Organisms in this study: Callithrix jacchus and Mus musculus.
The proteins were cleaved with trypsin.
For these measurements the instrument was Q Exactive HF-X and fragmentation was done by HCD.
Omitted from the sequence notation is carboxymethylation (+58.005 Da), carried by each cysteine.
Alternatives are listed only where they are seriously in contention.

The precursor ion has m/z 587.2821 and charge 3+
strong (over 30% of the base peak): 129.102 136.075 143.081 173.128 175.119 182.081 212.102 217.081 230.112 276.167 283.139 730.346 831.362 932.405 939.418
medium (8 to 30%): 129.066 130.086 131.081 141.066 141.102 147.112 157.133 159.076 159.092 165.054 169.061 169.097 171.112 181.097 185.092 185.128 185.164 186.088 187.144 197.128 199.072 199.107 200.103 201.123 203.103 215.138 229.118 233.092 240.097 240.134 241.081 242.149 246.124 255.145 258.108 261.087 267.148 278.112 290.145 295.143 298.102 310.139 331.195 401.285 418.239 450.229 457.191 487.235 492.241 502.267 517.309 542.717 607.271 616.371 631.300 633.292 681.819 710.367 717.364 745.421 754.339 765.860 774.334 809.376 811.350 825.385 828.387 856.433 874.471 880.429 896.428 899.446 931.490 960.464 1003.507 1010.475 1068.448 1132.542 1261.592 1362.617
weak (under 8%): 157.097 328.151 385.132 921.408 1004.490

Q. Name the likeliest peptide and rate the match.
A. AASAPTEEEEEVVKDR - 0.99

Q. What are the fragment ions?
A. 143.081 is b2 | 175.119 is y1 | 212.102 is b3-H2O | 230.112 is b3 | 283.139 is b4-H2O | 290.145 is y2 | 310.139 is internal-PTE-H2O | 328.151 is internal-PTE | 418.239 is y3 | 457.191 is internal-PTEE | 517.309 is y4 | 616.371 is y5 | 631.300 is y10 2+ | 681.819 is y11 2+ | 730.346 is y12 2+ | 745.421 is y6 | 765.860 is y13 2+ | 809.376 is y14 2+ | 874.471 is y7 | 1003.507 is y8 | 1132.542 is y9 | 1261.592 is y10 | 1362.617 is y11

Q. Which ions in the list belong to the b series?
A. b2 and b3.

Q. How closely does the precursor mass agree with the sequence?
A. The mass error is -1.5 ppm, as the calculated m/z is 587.2830.

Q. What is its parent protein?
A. FERM, ARHGEF and pleckstrin domain-containing protein 1 (FARP1, A0A5F4WFA7, Callithrix jacchus), residues 445 to 460.

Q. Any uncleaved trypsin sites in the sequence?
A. It contains 1, located after K14.